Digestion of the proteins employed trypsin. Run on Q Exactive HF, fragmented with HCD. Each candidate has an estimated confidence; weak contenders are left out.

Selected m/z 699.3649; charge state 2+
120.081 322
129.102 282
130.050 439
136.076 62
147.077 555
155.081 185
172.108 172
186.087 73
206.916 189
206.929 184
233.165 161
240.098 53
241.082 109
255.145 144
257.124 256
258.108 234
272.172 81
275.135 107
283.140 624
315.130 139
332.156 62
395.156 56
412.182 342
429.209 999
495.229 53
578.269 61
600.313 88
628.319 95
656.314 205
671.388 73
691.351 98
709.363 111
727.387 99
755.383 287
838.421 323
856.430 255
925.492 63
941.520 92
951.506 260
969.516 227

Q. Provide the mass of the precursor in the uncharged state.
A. Take the m/z, subtract 1.00728, multiply what remains by 2, and you get 1396.715 Da.

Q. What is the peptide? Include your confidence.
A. FLSNGHVTIPGQQ
Confidence in the match: 99%

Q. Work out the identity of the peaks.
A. immonium F (120.08), y(1)-NH3 (130.05), y(1) (147.08), internal-PG (155.08), internal-GQ (186.09), a(2) (233.17), y(2)-H2O (257.12), y(2)-NH3 (258.11), y(2) (275.14), internal-PGQ (283.14), y(3)-NH3 (315.13), y(3) (332.16), y(4)-NH3 (412.18), y(4) (429.21), a(6) (628.32), b(6) (656.31), a(7) (727.39), b(7) (755.38), b(8)-H2O (838.42), b(8) (856.43), a(9) (941.52), b(9)-H2O (951.51), b(9) (969.52)

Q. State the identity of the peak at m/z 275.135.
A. The ion y(2) gives the peak at m/z 275.135; it corresponds to the last 2 residues (QQ), charge 1+.

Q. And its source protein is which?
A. Myosin-9 (MYH9, P35579), residues 302 to 314.

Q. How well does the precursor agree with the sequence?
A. The deviation from the calculated m/z of 699.3622 is +3.8 ppm.

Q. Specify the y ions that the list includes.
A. y1, y2, y3 and y4.